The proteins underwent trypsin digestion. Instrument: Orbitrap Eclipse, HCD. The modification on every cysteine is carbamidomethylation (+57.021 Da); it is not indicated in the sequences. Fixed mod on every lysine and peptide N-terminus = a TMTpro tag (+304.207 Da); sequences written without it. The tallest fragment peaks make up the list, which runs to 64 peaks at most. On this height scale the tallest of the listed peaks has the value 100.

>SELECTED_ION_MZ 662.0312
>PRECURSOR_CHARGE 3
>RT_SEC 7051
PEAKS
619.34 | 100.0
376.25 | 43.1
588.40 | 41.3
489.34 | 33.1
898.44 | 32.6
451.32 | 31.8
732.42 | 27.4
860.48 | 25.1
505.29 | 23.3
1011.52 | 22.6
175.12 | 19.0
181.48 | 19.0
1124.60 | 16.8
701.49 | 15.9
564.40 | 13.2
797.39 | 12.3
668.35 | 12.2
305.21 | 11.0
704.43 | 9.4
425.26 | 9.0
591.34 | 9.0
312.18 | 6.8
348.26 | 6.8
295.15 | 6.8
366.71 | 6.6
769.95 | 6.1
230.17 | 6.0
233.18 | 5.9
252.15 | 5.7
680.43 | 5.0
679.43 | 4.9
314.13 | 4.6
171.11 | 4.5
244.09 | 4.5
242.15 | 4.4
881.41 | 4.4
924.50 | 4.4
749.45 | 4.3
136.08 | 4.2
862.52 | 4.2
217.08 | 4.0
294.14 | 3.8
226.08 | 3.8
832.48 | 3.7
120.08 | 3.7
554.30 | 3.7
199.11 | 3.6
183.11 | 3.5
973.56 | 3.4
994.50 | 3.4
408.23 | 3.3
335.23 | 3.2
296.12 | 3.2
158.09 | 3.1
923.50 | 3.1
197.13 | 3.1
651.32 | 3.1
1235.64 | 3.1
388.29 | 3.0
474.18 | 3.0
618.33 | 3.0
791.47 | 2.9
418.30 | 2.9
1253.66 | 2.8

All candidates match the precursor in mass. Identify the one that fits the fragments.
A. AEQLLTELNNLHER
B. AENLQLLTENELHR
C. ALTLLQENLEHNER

Choose B, AENLQLLTENELHR.

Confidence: confident, 99%
Peak assignments: 158.09 -> y1-NH3, 175.12 -> y1, 226.08 -> int. EN-H2O, 242.15 -> int. LQ, 244.09 -> int. EN, 295.15 -> y2-NH3, 305.21 -> whole tag, 312.18 -> y2, 348.26 -> a1, 376.25 -> b1, 408.23 -> y3-NH3, 425.26 -> y3, 474.18 -> int. TENE, 505.29 -> b2, 554.30 -> y4, 591.34 -> a3, 619.34 -> b3, 651.32 -> y5-NH3, 668.35 -> y5, 704.43 -> a4, 732.42 -> b4, 797.39 -> y6, 832.48 -> a5, 860.48 -> b5, 881.41 -> y7-NH3, 898.44 -> y7, 973.56 -> b6, 994.50 -> y8-NH3, 1011.52 -> y8, 1124.60 -> y9, 1235.64 -> y10-NH3